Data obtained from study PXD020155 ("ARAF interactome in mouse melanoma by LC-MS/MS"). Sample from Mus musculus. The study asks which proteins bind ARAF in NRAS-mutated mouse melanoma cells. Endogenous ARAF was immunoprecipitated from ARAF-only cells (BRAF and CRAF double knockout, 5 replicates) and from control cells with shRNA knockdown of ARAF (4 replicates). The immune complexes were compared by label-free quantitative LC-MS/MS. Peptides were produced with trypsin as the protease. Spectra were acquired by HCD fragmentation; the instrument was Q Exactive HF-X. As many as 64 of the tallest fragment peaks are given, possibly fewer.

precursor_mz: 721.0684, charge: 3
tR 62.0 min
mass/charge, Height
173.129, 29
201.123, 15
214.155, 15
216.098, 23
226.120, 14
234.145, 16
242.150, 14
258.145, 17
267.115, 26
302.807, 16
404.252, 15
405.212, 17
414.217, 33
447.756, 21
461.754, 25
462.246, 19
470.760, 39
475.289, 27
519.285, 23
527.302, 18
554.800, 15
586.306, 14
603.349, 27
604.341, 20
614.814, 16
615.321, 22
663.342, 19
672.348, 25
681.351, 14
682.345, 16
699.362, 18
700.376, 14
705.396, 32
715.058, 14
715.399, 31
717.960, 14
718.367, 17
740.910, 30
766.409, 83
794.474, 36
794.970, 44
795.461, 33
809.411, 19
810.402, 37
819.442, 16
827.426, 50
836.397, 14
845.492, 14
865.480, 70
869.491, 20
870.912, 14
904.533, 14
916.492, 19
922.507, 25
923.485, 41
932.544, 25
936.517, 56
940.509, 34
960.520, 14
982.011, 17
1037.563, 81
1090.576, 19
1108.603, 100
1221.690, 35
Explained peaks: 404.252 [y(3)]; 475.289 [y(4)]; 603.349 [y(5)]; 766.409 [y(6)]; 865.480 [y(7)]; 936.517 [y(8)]; 1037.563 [y(9)]; 519.285 [y(9)(2+)]; 1108.603 [y(10)]; 554.800 [y(10)(2+)]; 1221.690 [y(11)]; 960.520 [y(17)(2+)]; 242.150 [b(2)]; 699.362 [b(6)]; 827.426 [b(7)]; 414.217 [b(7)(2+)]; 940.509 [b(8)]; 470.760 [b(8)(2+)]; 527.302 [b(9)(2+)]; 258.145 [y(2)-H2O]; 1090.576 [y(10)-H2O]; 681.351 [b(6)-H2O]; 682.345 [b(6)-NH3]; 809.411 [b(7)-H2O]; 810.402 [b(7)-NH3]; 405.212 [b(7)-H2O(2+)]; 922.507 [b(8)-H2O]; 923.485 [b(8)-NH3]; 461.754 [b(8)-H2O(2+)]; 462.246 [b(8)-NH3(2+)]; 604.341 [b(11)-H2O(2+)]; 214.155 [a(2)]; 715.058 [p-H2O(3+)]; 715.399 [p-NH3(3+)]
Proposed peptide: QLKEAEQILATAVYQAKEK (confidence 99%)
Calculated mass: 2160.1790 Da
Intensity explained: 63%
Protein's organism: Mus musculus